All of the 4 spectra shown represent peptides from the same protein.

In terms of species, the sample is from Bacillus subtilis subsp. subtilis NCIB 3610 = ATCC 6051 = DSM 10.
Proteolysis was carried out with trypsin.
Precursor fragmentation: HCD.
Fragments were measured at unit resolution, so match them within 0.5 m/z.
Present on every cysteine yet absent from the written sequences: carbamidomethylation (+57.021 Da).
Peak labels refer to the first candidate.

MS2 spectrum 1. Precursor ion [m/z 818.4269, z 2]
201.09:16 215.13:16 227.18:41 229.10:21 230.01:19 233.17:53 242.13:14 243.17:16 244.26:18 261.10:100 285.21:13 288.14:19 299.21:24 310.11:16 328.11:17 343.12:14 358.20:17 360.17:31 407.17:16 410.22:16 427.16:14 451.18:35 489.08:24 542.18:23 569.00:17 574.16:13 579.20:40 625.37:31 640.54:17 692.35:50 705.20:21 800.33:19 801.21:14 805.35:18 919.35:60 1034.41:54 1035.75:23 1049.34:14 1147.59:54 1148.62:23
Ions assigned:
y2 +LR: 288.14
y3 +Y: 451.18
y4 +Q: 579.20
y5 +L: 692.35
y6 +L: 805.35
y7 +N: 919.35
y8 +D: 1034.41
y9 +L: 1147.59
b2 +ME: 261.10
b3 +V: 360.17
b4 +E: 489.08
b2-H2O: 243.17
a2: 233.17
a5 or y9++: 574.16
y9 isotope: 1148.62
Suggested sequence: MEVELDNLLQYLR (99%)

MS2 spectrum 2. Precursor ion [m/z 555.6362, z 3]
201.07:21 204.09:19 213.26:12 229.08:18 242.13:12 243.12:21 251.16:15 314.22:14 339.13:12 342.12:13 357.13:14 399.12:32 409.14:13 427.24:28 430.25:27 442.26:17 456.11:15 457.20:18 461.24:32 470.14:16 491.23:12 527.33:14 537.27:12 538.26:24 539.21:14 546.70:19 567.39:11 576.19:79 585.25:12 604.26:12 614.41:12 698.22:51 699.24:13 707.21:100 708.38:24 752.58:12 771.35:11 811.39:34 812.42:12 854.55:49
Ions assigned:
y2 +GK: 204.09
y5 +SGL: 461.24
y6 +D: 576.19
y7 +M: 707.21
b2 +LK: 242.13
b3 +D: 357.13
b4 +I: 470.14
b6 +ID: 698.22
b7 +L: 811.39
b3-H2O: 339.13
a4: 442.26
b6 isotope: 699.24
y7 isotope: 708.38
b7 isotope: 812.42
Suggested sequence: LKDIIDLFMDSGLGK (99%)

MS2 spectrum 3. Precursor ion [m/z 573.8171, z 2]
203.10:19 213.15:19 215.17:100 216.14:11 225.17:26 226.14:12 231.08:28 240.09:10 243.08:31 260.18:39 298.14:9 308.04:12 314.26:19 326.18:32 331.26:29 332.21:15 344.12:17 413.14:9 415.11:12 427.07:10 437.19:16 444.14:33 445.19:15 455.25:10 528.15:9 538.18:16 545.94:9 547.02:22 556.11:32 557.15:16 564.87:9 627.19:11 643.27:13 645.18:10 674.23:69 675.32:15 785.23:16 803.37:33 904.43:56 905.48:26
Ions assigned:
y2 +LK: 260.18
y3 +A: 331.26
y4 +L: 444.14
y6 +TE: 674.23
y7 +E: 803.37
y8 +T: 904.43
b2 +EL: 243.08
b3 +T: 344.12
b3-H2O: 326.18
b4-H2O: 455.25
b5-H2O: 556.11
a2: 215.17
precursor-H2O++: 564.87
y6 isotope: 675.32
y8 isotope: 905.48
Suggested sequence: ELTETELALK (99%)

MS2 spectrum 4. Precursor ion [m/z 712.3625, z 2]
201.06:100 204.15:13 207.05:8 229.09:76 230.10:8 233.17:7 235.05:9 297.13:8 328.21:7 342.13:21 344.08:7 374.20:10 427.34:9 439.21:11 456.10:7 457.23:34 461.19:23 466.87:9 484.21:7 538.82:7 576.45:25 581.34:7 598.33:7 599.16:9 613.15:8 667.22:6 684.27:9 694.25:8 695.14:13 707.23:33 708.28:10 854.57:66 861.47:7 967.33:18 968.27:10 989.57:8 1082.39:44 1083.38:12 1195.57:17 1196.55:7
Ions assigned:
y2 +GK: 204.15
y4 +GL: 374.20
y5 +S: 461.19
y6 +D: 576.45
y7 +M: 707.23
y8 +F: 854.57
y9 +L: 967.33
y9++: 484.21
y10 +D: 1082.39
y11 +I: 1195.57
y11++: 598.33
b2 +DI: 229.09
b3 +I: 342.13
b4 +D: 457.23
b4-H2O: 439.21
a2: 201.06
y7 isotope: 708.28
y9 isotope: 968.27
y10 isotope: 1083.38
y11 isotope: 1196.55
Suggested sequence: DIIDLFMDSGLGK (99%)

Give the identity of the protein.
Chromosome partition protein Smc (smc, P51834).

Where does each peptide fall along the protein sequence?
LKDIIDLFMDSGLGK (121-135), DIIDLFMDSGLGK (123-135), ELTETELALK (839-848), MEVELDNLLQYLR (934-946).

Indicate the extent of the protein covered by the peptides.
38 of 1186 residues, which is 3%.